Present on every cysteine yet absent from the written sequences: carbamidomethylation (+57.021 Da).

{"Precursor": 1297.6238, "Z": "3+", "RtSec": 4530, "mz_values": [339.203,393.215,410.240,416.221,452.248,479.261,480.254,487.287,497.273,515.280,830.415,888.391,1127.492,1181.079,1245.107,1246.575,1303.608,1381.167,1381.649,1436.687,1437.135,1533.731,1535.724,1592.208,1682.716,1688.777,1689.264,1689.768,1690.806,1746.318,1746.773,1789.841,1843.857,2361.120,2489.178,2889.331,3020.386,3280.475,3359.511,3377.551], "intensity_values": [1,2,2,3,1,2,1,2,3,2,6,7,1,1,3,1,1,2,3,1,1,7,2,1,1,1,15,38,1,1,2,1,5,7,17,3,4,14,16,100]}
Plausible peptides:
  GVASSLPPYMQGVDGAPTNFRPDSELMGSVPSGAASANR 0.60
Fragment assignments:
  487.287 a6
  497.273 b6-H2O
  515.280 b6
  830.415 y9
  1181.079 y23(2+)
  1245.107 y25(2+)
  1533.731 y16
  1688.777 y33(2+)
  2361.120 y23
  2489.178 y25
  3359.511 y33-NH3

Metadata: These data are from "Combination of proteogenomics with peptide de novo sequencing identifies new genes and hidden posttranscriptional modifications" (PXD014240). The origin of the sample is Sordaria macrospora. Experimental condition: strain: R19027 (wild type); genotype: wild type; genome: PRJNA391581; material: mycelium; time: 7 days; medium: BMM liquid medium; method: trypsin digestion, pH 8. Digestion protease: trypsin.